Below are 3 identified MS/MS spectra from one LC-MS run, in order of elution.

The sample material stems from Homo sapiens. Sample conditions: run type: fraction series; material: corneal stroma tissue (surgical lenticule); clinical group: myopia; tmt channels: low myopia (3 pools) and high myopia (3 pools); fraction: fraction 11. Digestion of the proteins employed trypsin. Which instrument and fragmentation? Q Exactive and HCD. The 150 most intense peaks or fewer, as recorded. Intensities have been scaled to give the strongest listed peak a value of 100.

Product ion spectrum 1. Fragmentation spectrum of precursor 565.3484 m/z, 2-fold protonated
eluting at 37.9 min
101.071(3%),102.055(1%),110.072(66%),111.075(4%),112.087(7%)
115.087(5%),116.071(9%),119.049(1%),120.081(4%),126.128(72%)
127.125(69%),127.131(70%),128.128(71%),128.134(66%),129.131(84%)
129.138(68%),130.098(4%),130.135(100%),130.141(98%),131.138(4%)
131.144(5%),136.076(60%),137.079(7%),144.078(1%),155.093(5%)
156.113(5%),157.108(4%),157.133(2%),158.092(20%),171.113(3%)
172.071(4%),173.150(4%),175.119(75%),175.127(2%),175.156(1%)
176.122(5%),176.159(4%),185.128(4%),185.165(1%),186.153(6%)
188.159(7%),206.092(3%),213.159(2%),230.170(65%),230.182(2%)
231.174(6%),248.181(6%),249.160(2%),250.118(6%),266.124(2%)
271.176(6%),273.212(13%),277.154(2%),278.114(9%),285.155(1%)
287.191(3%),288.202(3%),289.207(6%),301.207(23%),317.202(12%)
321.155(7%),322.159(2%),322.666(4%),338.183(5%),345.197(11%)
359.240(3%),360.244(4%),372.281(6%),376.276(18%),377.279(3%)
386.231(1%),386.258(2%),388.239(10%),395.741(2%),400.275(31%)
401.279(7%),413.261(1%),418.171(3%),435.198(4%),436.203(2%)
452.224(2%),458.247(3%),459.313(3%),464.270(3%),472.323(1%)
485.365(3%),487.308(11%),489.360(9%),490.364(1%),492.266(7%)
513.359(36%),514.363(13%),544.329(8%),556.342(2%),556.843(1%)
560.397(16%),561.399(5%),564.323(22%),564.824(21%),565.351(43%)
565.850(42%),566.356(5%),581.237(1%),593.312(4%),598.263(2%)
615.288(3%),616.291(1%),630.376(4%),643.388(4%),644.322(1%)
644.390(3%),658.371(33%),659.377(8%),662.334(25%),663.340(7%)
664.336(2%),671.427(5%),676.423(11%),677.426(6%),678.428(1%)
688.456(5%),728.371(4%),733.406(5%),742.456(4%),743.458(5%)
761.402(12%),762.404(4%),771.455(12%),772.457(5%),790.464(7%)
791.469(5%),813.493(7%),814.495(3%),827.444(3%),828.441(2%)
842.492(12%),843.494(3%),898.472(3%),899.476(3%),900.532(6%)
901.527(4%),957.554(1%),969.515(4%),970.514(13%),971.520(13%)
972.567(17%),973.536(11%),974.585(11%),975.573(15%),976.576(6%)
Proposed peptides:
1. [TMT6plex]-SAVGNLALR (confidence 99%)
Ion assignments: 112.09 R-NH3 immonium, 126.13 tag reporter, 127.13 tag reporter, 127.13 tag reporter, 128.13 tag reporter, 128.13 tag reporter, 129.13 tag reporter, 129.14 tag reporter, 130.14 tag reporter, 130.14 tag reporter, 131.14 tag reporter, 131.14 tag reporter, 157.11 y1-H2O, 158.09 y1-NH3, 175.12 y1, 176.12 y1 M+1, 230.17 cleaved tag, 231.17 cleaved tag M+1, 271.18 y2-NH3, 285.16 int(GNL), 288.20 y2, 289.21 a1, 317.20 b1, 359.24 y3, 360.24 a2, 388.24 b2, 459.31 a3, 472.32 y4, 487.31 b3, 544.33 b4, 556.34 precursor-H2O++, 556.84 precursor-H2O++ M+1, 565.35 precursor++, 565.85 precursor++ M+1, 566.36 precursor++ M+2, 630.38 a5, 643.39 y6, 644.39 y6 M+1, 658.37 b5, 659.38 b5 M+1, 742.46 y7, 743.46 a6, 771.46 b6, 772.46 b6 M+1, 813.49 y8, 814.50 a7, 842.49 b7, 843.49 b7 M+1

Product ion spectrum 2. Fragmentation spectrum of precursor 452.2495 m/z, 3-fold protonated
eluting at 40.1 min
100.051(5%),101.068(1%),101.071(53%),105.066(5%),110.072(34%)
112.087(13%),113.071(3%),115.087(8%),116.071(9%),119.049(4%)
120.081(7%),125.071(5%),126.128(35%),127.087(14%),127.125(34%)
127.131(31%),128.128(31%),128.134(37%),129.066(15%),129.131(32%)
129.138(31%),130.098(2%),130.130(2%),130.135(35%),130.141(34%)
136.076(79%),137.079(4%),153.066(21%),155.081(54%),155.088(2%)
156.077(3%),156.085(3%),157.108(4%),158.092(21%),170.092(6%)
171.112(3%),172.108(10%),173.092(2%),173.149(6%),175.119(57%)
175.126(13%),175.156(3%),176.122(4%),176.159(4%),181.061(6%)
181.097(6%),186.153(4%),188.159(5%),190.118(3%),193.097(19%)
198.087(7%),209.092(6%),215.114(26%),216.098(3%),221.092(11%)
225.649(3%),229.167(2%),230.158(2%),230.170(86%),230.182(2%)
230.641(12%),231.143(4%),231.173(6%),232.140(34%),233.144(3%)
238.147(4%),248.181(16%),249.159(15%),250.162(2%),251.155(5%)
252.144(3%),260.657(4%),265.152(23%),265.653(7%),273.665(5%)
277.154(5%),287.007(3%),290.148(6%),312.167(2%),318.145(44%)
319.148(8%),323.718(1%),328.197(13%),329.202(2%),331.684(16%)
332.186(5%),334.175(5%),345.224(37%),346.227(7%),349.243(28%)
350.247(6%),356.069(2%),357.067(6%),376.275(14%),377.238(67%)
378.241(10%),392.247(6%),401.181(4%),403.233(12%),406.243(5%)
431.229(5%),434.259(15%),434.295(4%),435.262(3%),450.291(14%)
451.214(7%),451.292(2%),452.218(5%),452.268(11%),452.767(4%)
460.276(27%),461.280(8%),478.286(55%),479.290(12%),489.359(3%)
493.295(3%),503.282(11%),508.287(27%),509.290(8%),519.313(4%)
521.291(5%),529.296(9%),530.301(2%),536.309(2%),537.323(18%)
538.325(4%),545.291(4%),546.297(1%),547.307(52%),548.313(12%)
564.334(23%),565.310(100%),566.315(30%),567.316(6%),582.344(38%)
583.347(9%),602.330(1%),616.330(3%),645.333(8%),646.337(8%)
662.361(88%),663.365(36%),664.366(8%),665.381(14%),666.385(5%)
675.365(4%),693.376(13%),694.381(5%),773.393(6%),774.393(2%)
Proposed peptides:
1. [TMT6plex]-FTSQPGYIGR (confidence 99%)
Ion assignments: 101.07 Q immonium, 112.09 R-NH3 immonium, 120.08 F immonium, 126.13 tag reporter, 127.09 int(PG-CO), 127.13 tag reporter, 127.13 tag reporter, 128.13 tag reporter, 128.13 tag reporter, 129.13 tag reporter, 129.14 tag reporter, 130.13 tag reporter, 130.14 tag reporter, 130.14 tag reporter, 136.08 Y immonium, 137.08 Y immonium M+1, 155.08 int(PG), 156.09 int(PG) M+1, 157.11 y1-H2O, 158.09 y1-NH3, 171.11 int(IG), 175.12 y1, 176.12 y1 M+1, 193.10 int(GY-CO), 198.09 int(SQ-H2O), 215.11 y2-NH3, 216.10 int(SQ), 221.09 int(GY), 230.17 cleaved tag, 232.14 y2, 233.14 y2 M+1, 249.16 int(YI-CO), 250.16 int(YI-CO) M+1, 277.15 int(YI), 318.15 int(PGY), 319.15 int(PGY) M+1, 328.20 y3-NH3, 329.20 y3-NH3 M+1, 331.68 y6++, 332.19 y6++ M+1, 334.18 int(GYI), 345.22 y3, 346.23 y3 M+1, 349.24 a1, 350.25 a1 M+1, 377.24 b1, 378.24 b1 M+1, 431.23 int(PGYI), 450.29 a2, 451.29 a2 M+1, 460.28 b2-H2O, 461.28 b2-H2O M+1, 478.29 b2, 479.29 b2 M+1, 508.29 y4, 509.29 y4 M+1, 537.32 a3, 538.33 a3 M+1, 547.31 b3-H2O, 548.31 b3-H2O M+1, 645.33 y6-NH3, 662.36 y6, 663.37 y6 M+1, 664.37 y6 M+2, 665.38 a4, 666.39 a4 M+1, 675.37 b4-H2O, 693.38 b4, 694.38 b4 M+1

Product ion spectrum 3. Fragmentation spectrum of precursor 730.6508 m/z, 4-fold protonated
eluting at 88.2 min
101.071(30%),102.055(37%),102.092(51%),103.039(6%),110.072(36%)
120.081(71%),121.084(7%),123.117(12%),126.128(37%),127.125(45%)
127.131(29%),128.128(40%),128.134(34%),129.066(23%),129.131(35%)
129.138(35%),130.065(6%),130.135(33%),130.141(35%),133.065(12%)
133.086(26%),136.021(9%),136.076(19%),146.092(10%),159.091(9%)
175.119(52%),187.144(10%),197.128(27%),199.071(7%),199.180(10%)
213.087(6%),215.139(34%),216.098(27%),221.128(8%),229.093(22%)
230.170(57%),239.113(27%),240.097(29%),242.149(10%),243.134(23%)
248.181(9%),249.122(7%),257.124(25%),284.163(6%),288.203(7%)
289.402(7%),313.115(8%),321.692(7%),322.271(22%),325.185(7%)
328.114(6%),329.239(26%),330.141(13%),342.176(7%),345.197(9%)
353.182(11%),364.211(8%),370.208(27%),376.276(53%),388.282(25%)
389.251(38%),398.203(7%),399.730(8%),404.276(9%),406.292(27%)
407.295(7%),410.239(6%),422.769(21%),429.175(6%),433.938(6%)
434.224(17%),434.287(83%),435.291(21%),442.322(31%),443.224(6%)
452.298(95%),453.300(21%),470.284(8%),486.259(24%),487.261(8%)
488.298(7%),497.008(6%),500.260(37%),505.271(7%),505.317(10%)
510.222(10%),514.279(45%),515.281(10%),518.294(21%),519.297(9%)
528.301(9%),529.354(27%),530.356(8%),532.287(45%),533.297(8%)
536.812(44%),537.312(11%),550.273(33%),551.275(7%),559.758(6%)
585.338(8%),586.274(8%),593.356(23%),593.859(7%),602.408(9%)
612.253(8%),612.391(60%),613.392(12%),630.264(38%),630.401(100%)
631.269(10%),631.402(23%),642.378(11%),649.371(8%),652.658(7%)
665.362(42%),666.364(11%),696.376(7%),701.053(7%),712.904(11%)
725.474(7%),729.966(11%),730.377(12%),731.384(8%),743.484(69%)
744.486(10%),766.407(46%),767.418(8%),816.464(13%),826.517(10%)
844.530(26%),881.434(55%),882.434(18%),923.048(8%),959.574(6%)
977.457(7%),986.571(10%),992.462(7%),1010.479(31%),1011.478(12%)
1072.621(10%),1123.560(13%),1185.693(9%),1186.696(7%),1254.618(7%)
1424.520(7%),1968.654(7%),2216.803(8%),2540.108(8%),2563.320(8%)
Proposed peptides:
1. [TMT6plex]-VISTITNNIQQIIEIEDTFETLR (confidence 99%)
Ion assignments: 101.07 Q immonium, 102.06 E immonium, 120.08 F immonium, 121.08 F immonium M+1, 126.13 tag reporter, 127.13 tag reporter, 127.13 tag reporter, 128.13 tag reporter, 128.13 tag reporter, 129.13 tag reporter, 129.14 tag reporter, 130.14 tag reporter, 130.14 tag reporter, 175.12 y1, 230.17 cleaved tag, 288.20 y2, 329.24 b1, 330.14 int(TNN), 342.18 int(NNI), 370.21 int(IQQ), 389.25 y3, 442.32 b2, 443.22 int(ITNN), 518.29 y4, 519.30 y4 M+1, 529.35 b3, 530.36 b3 M+1, 602.41 a4, 612.39 b4-H2O, 613.39 b4-H2O M+1, 630.40 b4, 631.40 b4 M+1, 665.36 y5, 666.36 y5 M+1, 725.47 b5-H2O, 743.48 b5, 744.49 b5 M+1, 766.41 y6, 826.52 b6-H2O, 844.53 b6, 881.43 y7, 882.43 y7 M+1, 992.46 y8-H2O, 1010.48 y8, 1011.48 y8 M+1, 1072.62 b8, 1123.56 y9, 1185.69 b9, 1186.70 b9 M+1